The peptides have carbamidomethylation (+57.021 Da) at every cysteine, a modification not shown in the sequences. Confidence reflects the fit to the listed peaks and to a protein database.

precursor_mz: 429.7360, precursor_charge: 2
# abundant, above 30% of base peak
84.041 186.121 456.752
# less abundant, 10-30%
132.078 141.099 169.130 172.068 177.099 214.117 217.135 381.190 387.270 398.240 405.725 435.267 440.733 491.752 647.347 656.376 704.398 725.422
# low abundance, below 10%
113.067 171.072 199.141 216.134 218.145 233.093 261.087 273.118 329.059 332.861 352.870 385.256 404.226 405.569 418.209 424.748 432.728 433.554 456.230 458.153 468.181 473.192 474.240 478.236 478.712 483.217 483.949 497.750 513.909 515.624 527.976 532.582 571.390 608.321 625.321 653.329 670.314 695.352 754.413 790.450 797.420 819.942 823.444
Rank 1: VGGEEVLR [fair]
Measured neutral mass: 857.457 Da
Ions assigned: 387.270 is y3, 214.117 is b3, 186.121 is a3

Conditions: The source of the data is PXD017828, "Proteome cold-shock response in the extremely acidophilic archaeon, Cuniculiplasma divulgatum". The origin of the sample is Cuniculiplasma divulgatum. Sample details: strain: S5 (JCM 30642T); material: cells; medium: modified DSMZ medium 88. Proteins were proteolysed with trypsin.